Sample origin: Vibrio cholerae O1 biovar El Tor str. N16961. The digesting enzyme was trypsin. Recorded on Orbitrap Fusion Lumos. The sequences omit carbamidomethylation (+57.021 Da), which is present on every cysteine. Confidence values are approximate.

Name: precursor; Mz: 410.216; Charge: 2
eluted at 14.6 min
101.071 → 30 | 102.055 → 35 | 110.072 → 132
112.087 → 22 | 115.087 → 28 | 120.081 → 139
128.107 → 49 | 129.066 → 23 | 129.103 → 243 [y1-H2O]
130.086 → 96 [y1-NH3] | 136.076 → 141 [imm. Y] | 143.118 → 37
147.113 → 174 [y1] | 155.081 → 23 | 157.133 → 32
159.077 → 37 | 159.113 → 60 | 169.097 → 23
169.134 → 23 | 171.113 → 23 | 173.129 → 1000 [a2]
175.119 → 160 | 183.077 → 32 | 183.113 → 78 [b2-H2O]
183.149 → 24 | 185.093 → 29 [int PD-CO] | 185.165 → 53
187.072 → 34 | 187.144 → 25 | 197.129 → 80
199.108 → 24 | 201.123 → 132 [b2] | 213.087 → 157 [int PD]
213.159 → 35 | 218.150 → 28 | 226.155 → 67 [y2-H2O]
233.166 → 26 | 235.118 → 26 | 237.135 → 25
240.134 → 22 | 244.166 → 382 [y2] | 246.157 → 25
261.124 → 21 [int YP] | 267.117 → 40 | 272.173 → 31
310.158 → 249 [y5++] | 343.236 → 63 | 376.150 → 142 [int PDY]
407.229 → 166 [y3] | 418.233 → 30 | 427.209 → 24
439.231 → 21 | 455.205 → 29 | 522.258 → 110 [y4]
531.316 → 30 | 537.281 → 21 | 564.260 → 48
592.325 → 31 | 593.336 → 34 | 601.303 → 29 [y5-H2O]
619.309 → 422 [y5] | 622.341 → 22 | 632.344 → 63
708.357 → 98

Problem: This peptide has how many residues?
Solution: The peptide has 7 residues.

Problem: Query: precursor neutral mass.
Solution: 818.417 Da; that is (m/z − 1.00728) times 2.

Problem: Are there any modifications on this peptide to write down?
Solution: No reportable modification.

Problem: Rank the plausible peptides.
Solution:
#1 SIPDYPK: very strong

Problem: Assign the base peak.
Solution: You are looking at a2 at m/z 173.129, which corresponds to the first 2 residues (SI), charge 1+, minus CO.

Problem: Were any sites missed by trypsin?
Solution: Missed sites: 0.

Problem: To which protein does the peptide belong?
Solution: Adenine phosphoribosyltransferase (apt, Q9KT52), residues 15 to 21.